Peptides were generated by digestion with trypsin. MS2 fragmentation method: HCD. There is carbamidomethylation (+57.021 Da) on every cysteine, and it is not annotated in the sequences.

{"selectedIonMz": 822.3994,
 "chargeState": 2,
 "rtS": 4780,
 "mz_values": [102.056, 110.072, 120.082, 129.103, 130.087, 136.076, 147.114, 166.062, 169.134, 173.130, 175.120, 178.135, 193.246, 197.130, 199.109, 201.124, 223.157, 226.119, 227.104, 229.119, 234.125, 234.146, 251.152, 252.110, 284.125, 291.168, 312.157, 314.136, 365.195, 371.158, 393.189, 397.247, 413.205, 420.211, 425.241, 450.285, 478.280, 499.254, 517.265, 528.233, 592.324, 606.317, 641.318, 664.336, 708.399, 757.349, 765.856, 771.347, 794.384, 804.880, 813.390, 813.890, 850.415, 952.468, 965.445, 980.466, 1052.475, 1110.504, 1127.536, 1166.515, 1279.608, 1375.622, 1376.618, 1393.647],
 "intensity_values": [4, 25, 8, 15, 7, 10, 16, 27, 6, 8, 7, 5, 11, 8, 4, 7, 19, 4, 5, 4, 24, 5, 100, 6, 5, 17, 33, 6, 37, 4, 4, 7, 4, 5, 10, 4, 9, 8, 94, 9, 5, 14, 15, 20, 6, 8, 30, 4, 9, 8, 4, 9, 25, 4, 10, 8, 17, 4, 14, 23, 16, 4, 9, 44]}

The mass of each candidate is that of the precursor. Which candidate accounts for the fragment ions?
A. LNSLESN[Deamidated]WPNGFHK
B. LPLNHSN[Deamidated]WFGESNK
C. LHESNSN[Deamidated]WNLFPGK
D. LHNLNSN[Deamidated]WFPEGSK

D = LHNLNSN[Deamidated]WFPEGSK. Totals of matched b and y ions: 2 for A, 2 for B, 4 for C and 20 for D.

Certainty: 99%
Peaks accounted for:
102.056,immonium E
110.072,immonium H
120.082,immonium F
129.103,y1-H2O
130.087,y1-NH3
147.114,y1
199.109,int(PE-CO)
223.157,a2
227.104,int(PE)
234.146,y2
251.152,b2
252.110,int(HN)
284.125,int(PEG)
291.168,y3
365.195,b3
371.158,int(PEGS)
420.211,y4
450.285,a4
478.280,b4
499.254,y5-H2O
517.265,y5
592.324,b5
664.336,y6
757.349,y13-NH3 2+
765.856,y13 2+
794.384,b7
813.390,prec-H2O 2+
813.890,prec-NH3 2+
850.415,y7
952.468,a8
965.445,y8
980.466,b8
1052.475,y9
1110.504,b9-NH3
1127.536,b9
1166.515,y10
1279.608,y11
1376.618,y12-NH3
1393.647,y12